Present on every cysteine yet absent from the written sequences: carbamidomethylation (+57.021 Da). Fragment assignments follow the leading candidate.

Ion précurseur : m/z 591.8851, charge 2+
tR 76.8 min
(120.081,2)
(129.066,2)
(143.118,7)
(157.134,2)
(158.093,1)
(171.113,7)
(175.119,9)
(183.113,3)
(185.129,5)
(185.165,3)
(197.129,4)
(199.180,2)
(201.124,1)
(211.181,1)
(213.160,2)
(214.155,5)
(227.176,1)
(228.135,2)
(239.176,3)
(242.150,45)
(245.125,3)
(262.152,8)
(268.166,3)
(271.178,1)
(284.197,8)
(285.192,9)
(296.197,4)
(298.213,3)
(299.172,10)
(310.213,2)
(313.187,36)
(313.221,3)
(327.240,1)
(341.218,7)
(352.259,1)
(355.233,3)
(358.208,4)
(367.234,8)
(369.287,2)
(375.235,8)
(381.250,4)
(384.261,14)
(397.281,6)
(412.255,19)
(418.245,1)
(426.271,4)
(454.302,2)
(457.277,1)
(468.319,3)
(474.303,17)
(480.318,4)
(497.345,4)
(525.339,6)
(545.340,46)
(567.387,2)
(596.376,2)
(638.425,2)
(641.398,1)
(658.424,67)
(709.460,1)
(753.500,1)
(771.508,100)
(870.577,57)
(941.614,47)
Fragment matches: y(1)+ +R at 175.119; y(2)+ +S at 262.152; y(3)+ +L at 375.235; y(4)+ +V at 474.303; y(5)+ +A at 545.340; y(6)+ +L at 658.424; y(7)+ +I at 771.508; y(8)+ +V at 870.577; y(9)+ +A at 941.614; b(2)+ +AG at 129.066; b(3)+ +I at 242.150; b(4)+ +A at 313.187; b(5)+ +V at 412.255; b(6)+ +I at 525.339; b(7)+ +L at 638.425; b(8)+ +A at 709.460; y(1)-NH3+ at 158.093; y(2)-NH3+ at 245.125; y(3)-NH3+ at 358.208; y(4)-NH3+ at 457.277; y(6)-NH3+ at 641.398; y(7)-H2O+ at 753.500; a(3)+ at 214.155; a(4)+ at 285.192; a(5)+ at 384.261; a(6)+ at 497.345; int(GI-CO) at 143.118; int(IA-CO) at 157.134; int(GI) at 171.113; int(LS-H2O) at 183.113; int(IA) at 185.129; int(VI-CO) at 185.165; int(IL-CO) at 199.180; int(LS) at 201.124; int(VI) at 213.160; int(IL) at 227.176; int(IAV) at 284.197; int(ILA) at 298.213; int(GIAV) at 341.218; int(IAVI) at 397.281
Peptide call: AGIAVILAVLSR
Estimated probability: 0.99
Formula: C54H99N15O14
Error: +5.1 ppm
Explained intensity: 89%
Bonds covered: 10 of 11
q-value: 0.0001
From protein: M20/M25/M40 family metallo-hydrolase (GQ588_01350, A0A857DDU2)
Position in protein: 108-119
Protein's organism: Dehalobacter restrictus
Residues whose order the peaks leave open: A1-G2

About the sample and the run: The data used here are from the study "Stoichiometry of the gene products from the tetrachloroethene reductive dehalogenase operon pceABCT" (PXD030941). This one is from Dehalobacter restrictus. Proteins were proteolysed with trypsin. Instrument = Orbitrap Exploris 480; fragmentation = HCD.